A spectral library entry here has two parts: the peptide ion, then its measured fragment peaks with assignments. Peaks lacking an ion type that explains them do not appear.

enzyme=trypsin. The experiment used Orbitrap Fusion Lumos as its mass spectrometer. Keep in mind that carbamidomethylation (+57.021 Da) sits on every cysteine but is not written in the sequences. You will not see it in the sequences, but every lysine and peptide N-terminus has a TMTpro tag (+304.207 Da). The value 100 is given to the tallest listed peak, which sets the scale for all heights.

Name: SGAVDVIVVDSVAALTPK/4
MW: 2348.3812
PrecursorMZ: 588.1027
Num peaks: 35
185.1641 3 VI-CO internal
187.1074 5 SV internal
199.1436 2 VV internal
213.1588 3 VI internal
215.1022 7 VD internal
215.1383 2 LT internal
268.1645 2 ALT-H2O internal
274.6897 30 y2(2+)
284.1229 6 VDS-H2O internal
286.1754 2 ALT internal
302.1339 7 VDS internal
305.2132 4 tag ion
325.2133 3 y3(2+)
373.1705 6 DSVA internal
392.2456 3 b1
449.2674 4 b2
451.3194 29 y1
492.3101 3 a3
520.3044 31 b3
548.3719 100 y2
619.3735 12 b4
631.4088 3 y3-H2O
643.8823 2 y10-H2O(2+)
649.4197 17 y3
734.3990 97 b5
744.4913 2 y4-H2O
762.5025 4 y4
805.4767 2 a6
815.5301 2 y5-H2O
833.4659 50 b6
886.5686 2 y6-H2O
904.5789 4 y6
946.5507 16 b7
1045.6182 4 b8
1328.7301 1 b11-H2O
Est. probability: 99%

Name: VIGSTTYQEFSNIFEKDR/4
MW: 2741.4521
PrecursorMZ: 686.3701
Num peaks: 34
120.0806 14 immonium F
136.0754 96 immonium Y
175.1184 22 y1
258.1081 11 QE internal
292.1285 20 YQ internal
305.2136 9 tag ion
361.7275 7 y3(2+)
376.2875 19 a1
404.2825 100 b1
499.7824 16 y5(2+)
517.3663 61 b2
556.3240 13 y6(2+)
574.3875 69 b3
613.3453 17 y7(2+)
633.4255 10 a4
643.4093 26 b4-H2O
656.8617 55 y8(2+)
661.4195 58 b4
730.3956 92 y9(2+)
744.4569 47 b5-H2O
762.4675 36 b5
785.9109 16 y10-H2O(2+)
794.9168 82 y10(2+)
845.5038 63 b6-H2O
850.4341 53 y11-NH3(2+)
858.9458 68 y11(2+)
863.5140 49 b6
940.4789 27 y12(2+)
981.5373 6 y5-NH3
990.9987 8 y13(2+)
998.5591 19 y5
1008.5618 6 b7-H2O
1026.5781 8 b7
1312.7133 8 y8
Est. probability: 99%

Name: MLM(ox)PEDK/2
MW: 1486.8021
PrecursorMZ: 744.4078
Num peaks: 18
305.2144 10 tag ion
408.2605 9 a1
436.2555 33 b1
451.3197 26 y1
521.3448 7 a2
549.3398 25 b2
566.3471 7 y2
632.3766 18 b3-CH4SO
696.3738 12 b3
712.4117 100 precursor-CH4SO(2+)
792.4426 48 y4
858.4771 4 b5-CH4SO
875.4793 16 y5-CH4SO
939.4781 3 y5
973.4960 11 b6-CH4SO
988.5663 12 y6-CH4SO
1037.5065 4 b6
1052.5714 2 y6
Est. probability: 98%